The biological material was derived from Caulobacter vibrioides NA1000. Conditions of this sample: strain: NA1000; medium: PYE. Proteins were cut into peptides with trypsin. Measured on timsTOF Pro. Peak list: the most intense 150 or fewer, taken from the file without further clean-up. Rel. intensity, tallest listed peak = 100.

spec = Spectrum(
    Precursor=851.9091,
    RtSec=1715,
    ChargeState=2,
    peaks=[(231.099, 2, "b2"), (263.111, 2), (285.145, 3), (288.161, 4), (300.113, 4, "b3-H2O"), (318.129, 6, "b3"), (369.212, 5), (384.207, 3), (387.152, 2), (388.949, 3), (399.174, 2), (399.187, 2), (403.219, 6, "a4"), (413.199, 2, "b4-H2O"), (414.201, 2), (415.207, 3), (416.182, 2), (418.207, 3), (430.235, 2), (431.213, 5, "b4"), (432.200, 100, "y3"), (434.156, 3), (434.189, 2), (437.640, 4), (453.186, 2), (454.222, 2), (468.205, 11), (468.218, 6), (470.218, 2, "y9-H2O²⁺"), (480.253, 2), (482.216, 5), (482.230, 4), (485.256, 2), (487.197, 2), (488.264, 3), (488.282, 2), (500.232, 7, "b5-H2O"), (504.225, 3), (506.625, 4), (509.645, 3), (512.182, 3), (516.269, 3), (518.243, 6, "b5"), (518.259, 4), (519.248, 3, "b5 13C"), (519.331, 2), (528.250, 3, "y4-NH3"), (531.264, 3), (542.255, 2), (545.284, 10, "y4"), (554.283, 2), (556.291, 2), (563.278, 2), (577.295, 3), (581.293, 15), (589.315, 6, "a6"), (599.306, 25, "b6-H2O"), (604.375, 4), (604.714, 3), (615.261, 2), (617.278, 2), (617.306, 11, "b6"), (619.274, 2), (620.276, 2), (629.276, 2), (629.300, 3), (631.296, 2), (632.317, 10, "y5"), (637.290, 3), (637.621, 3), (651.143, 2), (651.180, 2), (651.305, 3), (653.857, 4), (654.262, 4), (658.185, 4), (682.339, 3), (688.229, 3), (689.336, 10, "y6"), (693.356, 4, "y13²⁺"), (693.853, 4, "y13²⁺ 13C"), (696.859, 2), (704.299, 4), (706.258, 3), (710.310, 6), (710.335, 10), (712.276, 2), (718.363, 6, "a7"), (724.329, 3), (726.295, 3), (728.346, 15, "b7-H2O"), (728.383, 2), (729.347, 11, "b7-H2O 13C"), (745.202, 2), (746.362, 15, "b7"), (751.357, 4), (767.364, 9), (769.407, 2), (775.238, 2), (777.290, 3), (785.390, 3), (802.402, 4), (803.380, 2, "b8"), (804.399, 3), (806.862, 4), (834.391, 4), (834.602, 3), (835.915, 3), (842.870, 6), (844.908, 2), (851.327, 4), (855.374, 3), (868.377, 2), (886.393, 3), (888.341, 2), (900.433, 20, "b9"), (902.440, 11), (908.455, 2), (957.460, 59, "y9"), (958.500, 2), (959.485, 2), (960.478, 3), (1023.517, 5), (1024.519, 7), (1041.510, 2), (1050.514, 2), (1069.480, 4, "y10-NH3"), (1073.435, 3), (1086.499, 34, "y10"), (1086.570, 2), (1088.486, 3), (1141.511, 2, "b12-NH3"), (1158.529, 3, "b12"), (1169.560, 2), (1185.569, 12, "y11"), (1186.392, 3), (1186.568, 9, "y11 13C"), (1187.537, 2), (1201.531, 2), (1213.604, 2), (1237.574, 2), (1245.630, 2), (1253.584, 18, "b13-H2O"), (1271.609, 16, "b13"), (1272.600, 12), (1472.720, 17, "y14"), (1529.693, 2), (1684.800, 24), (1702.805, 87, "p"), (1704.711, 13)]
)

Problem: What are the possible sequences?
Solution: TESLSVEGPNGSIPC[Carbamidomethyl]R [secure, 99%]

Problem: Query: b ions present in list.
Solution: b2, b3, b4, b5, b6, b7, b8, b9, b12 and b13.